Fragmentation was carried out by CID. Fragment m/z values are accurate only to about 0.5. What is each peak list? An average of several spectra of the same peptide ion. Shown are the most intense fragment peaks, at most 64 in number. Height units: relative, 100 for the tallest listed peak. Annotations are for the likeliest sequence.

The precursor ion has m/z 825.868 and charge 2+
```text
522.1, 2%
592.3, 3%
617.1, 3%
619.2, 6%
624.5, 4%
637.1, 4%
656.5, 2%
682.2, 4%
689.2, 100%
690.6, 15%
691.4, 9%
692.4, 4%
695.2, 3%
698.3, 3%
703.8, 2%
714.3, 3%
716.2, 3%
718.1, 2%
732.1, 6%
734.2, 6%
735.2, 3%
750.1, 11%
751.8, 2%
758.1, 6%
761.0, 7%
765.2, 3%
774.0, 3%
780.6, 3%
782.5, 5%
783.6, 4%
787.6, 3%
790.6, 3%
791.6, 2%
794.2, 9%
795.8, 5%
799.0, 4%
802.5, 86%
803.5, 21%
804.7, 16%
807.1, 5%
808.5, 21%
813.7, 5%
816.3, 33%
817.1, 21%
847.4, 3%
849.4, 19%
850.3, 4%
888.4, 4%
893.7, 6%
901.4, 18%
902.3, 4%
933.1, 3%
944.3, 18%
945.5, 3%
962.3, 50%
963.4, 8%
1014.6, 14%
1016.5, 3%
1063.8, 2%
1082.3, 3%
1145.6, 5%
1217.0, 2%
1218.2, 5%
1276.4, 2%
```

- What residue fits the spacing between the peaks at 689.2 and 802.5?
  The observed gap, 113.3, agrees with the residue mass of leucine or isoleucine (L/I), 113.1.

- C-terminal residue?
  R (arginine).

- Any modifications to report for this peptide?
  Yes, the peptide has carbamidomethylation on C13.

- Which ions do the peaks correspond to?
  592.3 -> y4; 689.2 -> y5; 802.5 -> y6; 901.4 -> y7; 1014.6 -> y8; 1145.6 -> y9; 637.1 -> b6; 750.1 -> b7; 849.4 -> b8; 962.3 -> b9; 619.2 -> b6-H2O; 944.3 -> b9-H2O; 803.5 -> y6 13C; 850.3 -> b8 13C; 902.3 -> y7 13C; 963.4 -> b9 13C

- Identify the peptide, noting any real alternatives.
    DDGSMMLVLPQEC[Carbamidomethyl]R [99%]

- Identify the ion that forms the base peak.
  At m/z 689.2: y5, corresponding to the last 5 residues (PQECR), charge 1+.